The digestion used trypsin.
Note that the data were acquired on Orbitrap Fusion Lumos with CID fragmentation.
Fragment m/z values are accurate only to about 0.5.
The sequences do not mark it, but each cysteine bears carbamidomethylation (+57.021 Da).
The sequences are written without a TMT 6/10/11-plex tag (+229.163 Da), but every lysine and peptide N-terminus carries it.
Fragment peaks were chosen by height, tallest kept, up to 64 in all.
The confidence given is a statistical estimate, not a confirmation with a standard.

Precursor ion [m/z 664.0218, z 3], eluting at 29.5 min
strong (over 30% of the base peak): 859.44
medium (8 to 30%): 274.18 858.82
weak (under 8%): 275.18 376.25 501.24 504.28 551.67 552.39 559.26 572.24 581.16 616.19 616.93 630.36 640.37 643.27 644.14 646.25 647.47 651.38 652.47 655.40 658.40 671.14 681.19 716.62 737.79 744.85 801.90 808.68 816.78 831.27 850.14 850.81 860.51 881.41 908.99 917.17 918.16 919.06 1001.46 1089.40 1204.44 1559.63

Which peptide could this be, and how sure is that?
1. EAEGKEEELQDVR	very strong

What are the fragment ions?
274.18 y2+
681.19 b8++
716.62 y10++
737.79 b9++
801.90 b10++
859.44 b11++

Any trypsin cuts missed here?
Missed sites: 1, after K5.

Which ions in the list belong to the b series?
b8, b9, b10 and b11.

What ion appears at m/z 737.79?
Identity of m/z 737.79: b9++ - the first 9 residues (EAEGKEEEL), charge 2+.

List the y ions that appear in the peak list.
y2 and y10.